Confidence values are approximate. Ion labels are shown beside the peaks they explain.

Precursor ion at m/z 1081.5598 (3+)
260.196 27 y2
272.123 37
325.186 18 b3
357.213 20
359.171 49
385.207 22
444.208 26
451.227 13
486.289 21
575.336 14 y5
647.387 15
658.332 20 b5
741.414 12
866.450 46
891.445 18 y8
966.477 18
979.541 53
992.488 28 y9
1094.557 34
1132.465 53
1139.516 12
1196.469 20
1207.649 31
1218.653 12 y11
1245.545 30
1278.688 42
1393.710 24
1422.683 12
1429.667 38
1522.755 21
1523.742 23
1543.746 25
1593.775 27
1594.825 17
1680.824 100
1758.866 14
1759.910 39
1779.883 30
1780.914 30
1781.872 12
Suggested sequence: IPNFWLTTFINHPQLSDLLTSNDESVLK
Estimated confidence: 90%
Molecular formula: C149H228N36O45
Theoretical neutral mass: 3241.6659 Da
Precursor error: -2.6 ppm
Backbone bonds with an ion: 7 of 27
Order not fixed by the main ion series: I1-N3, F4-W5, L6-D17, S21-D23, E24-V26, L27-K28

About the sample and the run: Organism of origin: Schistosoma mansoni. Experimental condition: material: male head; time: adult, 45 days after mouse infection; sex: male. Digestion protease: trypsin.